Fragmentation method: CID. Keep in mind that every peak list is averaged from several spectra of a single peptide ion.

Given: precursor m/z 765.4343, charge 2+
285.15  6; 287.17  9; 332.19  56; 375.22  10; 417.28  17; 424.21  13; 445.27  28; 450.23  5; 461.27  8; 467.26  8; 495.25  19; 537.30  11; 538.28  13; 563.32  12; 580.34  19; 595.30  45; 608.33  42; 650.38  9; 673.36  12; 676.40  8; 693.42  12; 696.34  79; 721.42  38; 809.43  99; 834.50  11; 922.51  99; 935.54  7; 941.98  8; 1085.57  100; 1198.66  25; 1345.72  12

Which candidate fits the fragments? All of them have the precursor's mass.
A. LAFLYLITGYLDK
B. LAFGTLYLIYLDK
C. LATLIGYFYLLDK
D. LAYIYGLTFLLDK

A, peptide LAFLYLITGYLDK. Count of matched b and y ions: 16 for A, 6 for B, 3 for C and 4 for D.

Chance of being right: 0.99
Peaks accounted for: 1085.57 -> y9, 922.51 -> y8, 809.43 -> y7, 696.34 -> y6, 332.19 -> b3, 595.30 -> y5, 608.33 -> b5, 721.42 -> b6, 445.27 -> b4, 1198.66 -> y10, 580.34 -> a5, 495.25 -> internal-AFLY, 417.28 -> a4, 538.28 -> y4, 424.21 -> internal-FLY, 693.42 -> a6, 1345.72 -> y11, 673.36 -> y11^2, 834.50 -> b7, 537.30 -> internal-FLYL, 375.22 -> y3, 935.54 -> b8